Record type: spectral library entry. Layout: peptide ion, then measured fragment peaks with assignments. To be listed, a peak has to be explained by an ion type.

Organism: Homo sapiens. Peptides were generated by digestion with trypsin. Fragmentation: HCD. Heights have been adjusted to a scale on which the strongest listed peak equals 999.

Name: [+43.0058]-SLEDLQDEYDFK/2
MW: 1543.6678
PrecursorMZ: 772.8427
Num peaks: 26
120.081 214 imm(F)
129.102 999 y(1)-H2O
130.087 193 y(1)-NH3
136.076 287 imm(Y)
147.113 405 y(1)
216.134 177 a(2)
226.119 678 b(2)-H2O
244.129 198 b(2)
276.171 54 y(2)-H2O
294.181 769 y(2)
357.177 139 int. DLQ
358.160 516 int. LED
373.134 81 int. QDE
373.173 113 b(3)
408.142 99 int. DEY
409.207 278 y(3)
488.200 146 b(4)
523.170 93 int. DEYD
572.274 256 y(4)
683.309 49 y(5)-H2O
701.314 191 y(5)
816.337 229 y(6)
926.394 90 y(7)-H2O
927.382 145 y(7)-NH3
944.403 143 y(7)
1057.488 108 y(8)
Assignment confidence: 99%

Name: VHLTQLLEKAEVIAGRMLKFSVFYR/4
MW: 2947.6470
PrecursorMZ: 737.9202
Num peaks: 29
110.072 325 imm(H)
120.081 296 imm(F)
136.076 58 imm(Y)
175.119 88 y(1)
209.140 80 a(2)
223.156 67 int. HL-CO
237.135 999 b(2)
251.151 97 int. HL
325.188 71 int. LTQ-H2O
343.198 117 int. LTQ
350.218 281 b(3)
579.320 79 b(5)
713.155 312 y(24)++++
713.400 137 y(24)++++ 13C
729.393 96 y(12)-NH3++
794.444 324 y(13)++
818.421 77 y(6)
835.469 76 y(14)-NH3++
843.982 229 y(14)++
844.484 295 y(14)++ 13C
904.854 264 y(23)+++
908.500 368 y(15)++
934.542 100 b(8)
944.018 495 y(16)++
946.509 100 y(7)
1008.067 141 y(17)++
1072.590 368 y(18)++
1129.132 133 y(19)++
1129.626 240 y(19)++ 13C
Assignment confidence: 99%

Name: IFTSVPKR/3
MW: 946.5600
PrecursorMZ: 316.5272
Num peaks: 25
120.081 999 imm(F)
161.092 81 int. TS-CO
171.076 54 int. TS-H2O
175.119 299 y(1)
189.087 97 int. TS
200.637 70 y(3)++
221.129 327 int. FT-CO
226.155 56 int. PK
231.113 67 int. FT-H2O
233.165 142 a(2)
249.124 144 int. FT
250.172 65 y(4)++
261.160 43 b(2)
284.682 29 y(5)-H2O++
293.688 68 y(5)++
303.214 48 y(2)
335.207 45 y(6)-H2O++
344.212 213 y(6)++
383.240 74 y(3)-NH3
400.267 762 y(3)
408.740 68 y(7)-H2O++
417.746 167 y(7)++
499.336 172 y(4)
586.368 716 y(5)
687.415 252 y(6)
Assignment confidence: 99%